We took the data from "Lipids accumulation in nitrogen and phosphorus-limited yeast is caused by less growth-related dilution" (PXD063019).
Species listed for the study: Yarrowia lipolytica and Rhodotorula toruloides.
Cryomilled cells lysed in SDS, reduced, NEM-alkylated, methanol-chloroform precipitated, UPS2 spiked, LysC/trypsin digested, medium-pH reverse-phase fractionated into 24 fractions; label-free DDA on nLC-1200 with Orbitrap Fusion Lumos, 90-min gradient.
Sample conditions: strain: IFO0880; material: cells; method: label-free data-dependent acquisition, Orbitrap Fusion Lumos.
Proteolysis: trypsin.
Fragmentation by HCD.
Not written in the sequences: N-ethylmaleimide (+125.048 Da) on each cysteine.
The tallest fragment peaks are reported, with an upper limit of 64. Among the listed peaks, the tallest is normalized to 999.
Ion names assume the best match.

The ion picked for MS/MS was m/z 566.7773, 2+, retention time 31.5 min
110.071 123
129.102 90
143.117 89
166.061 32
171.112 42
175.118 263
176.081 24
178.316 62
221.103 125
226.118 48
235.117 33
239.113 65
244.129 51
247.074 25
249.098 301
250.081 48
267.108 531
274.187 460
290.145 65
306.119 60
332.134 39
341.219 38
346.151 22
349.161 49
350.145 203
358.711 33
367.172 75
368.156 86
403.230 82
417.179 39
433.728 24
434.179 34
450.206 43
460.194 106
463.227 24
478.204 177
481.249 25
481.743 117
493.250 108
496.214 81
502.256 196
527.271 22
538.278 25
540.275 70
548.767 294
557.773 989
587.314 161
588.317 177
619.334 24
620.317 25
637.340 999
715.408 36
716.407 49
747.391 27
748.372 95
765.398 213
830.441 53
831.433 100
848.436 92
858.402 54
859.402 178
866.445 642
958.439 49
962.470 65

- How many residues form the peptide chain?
  It contains 9 residues.

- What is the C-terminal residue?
  Arginine, R.

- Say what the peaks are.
  175.12 (y1 +R), 290.15 (y2 +D), 403.23 (y3 +L), 637.34 (y5 +PH), 765.40 (y6 +Q), 866.45 (y7 +T), 433.73 (y7 2+), 502.26 (y8 2+ +H), 267.11 (b2 +EH), 368.16 (b3 +T), 496.21 (b4 +Q), 958.44 (b8), 619.33 (y5-H2O), 620.32 (y5-NH3), 747.39 (y6-H2O), 748.37 (y6-NH3), 848.44 (y7-H2O), 493.25 (y8-H2O 2+), 249.10 (b2-H2O), 350.15 (b3-H2O), 478.20 (b4-H2O), 239.11 (a2), 557.77 (parent-H2O 2+), 226.12 (internal QP), 235.12 (internal PH), 349.16 (internal HTQ-H2O), 367.17 (internal HTQ), 463.23 (internal PHLD), 110.07 (imm. H)

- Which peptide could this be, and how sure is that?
  EHTQPHLDR (confident, 99%)

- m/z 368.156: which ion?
  The peak at m/z 368.156 is assigned to b3, which represents the first 3 residues (EHT), charge 1+.